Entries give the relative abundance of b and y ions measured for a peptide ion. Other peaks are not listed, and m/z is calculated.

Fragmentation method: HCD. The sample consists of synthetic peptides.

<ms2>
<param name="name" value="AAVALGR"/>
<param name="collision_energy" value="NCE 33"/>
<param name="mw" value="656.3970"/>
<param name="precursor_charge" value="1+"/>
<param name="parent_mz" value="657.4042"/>
<MZ>143.081 175.119 232.140 242.150 313.187 345.224 416.262 426.271 483.293</MZ>
<rel>4 69 13 68 100 12 9 21 7</rel>
<label>"b2" "y1" "y2" "b3" "b4" "y3" "y4" "b5" "b6"</label>
</ms2>

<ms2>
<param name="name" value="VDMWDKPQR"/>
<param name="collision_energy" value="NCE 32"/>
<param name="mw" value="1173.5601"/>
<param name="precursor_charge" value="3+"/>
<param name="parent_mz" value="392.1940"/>
<MZ>175.119 200.619 215.103 264.666 303.178 322.180 400.230 415.219 480.740 528.325 538.253 643.352 829.432</MZ>
<rel>52 5 15 7 5 3 100 24 13 86 6 68 33</rel>
<label>"y1" "y3++" "b2" "y4++" "y2" "y5++" "y3" "y6++" "y7++" "y4" "y8++" "y5" "y6"</label>
</ms2>

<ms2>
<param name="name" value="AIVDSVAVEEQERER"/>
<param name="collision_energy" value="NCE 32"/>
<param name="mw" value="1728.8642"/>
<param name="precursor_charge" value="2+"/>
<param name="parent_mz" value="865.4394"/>
<MZ>175.119 185.128 284.197 304.162 399.224 460.263 486.256 537.762 573.281 585.324 622.815 656.361 666.331 717.364 723.845 773.379 829.921 846.406 975.449 1074.517 1145.555 1331.655 1555.760</MZ>
<rel>21 22 5 5 3 12 5 4 5 4 4 7 100 7 8 13 4 8 3 4 8 2 5</rel>
<label>"y1" "b2" "b3" "y2" "b4" "y3" "b5" "y8++" "y9++" "b6" "y10++" "b7" "y11++" "y5" "y12++" "y13++" "y14++" "y6" "y7" "y8" "y9" "y11" "b14"</label>
</ms2>

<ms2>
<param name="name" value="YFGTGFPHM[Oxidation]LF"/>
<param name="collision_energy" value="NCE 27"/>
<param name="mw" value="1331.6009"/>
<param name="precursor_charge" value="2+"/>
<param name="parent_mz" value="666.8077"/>
<MZ>166.086 279.170 311.139 368.160 426.206 469.208 563.265 585.276 660.317 807.386 864.407 965.455 1022.476 1167.529 1169.545</MZ>
<rel>89 10 41 14 9 7 7 10 64 9 31 14 100 25 16</rel>
<label>"y1" "y2" "b2" "b3" "y3" "b4" "y4" "y10++" "y5" "y6" "y7" "y8" "y9" "b10" "y10"</label>
</ms2>

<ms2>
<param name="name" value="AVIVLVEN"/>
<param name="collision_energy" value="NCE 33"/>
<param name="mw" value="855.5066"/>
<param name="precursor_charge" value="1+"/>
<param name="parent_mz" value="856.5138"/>
<MZ>133.061 171.113 262.103 284.197 361.172 383.265 474.256 496.349 573.324 595.418</MZ>
<rel>1 13 9 90 5 100 4 38 1 4</rel>
<label>"y1" "b2" "y2" "b3" "y3" "b4" "y4" "b5" "y5" "b6"</label>
</ms2>

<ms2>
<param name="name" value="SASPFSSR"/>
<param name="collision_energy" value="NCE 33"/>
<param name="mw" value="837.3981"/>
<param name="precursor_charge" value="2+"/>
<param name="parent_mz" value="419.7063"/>
<MZ>159.076 175.119 246.108 248.629 262.151 297.156 340.672 349.183 496.251 593.304 680.336 751.373</MZ>
<rel>58 22 10 2 7 65 7 47 84 100 48 3</rel>
<label>"b2" "y1" "b3" "y4++" "y2" "y5++" "y6++" "y3" "y4" "y5" "y6" "y7"</label>
</ms2>

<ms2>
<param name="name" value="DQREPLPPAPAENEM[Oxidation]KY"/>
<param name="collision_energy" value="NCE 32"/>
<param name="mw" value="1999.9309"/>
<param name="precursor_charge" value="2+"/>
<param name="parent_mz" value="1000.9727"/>
<MZ>244.093 310.176 400.194 457.212 502.762 529.237 551.288 586.254 626.289 700.297 739.373 836.426 943.459 997.430 1004.516 1165.519 1172.606 1262.572 1301.648 1544.734</MZ>
<rel>5 19 11 9 3 15 2 2 5 4 100 10 8 17 48 4 5 21 7 3</rel>
<label>"b2" "y2" "b3" "y3" "b9++" "b4" "b10++" "y4" "b5" "y5" "b6" "b7" "y16++" "y8" "b9" "y10" "b11" "y11" "b12" "b14"</label>
</ms2>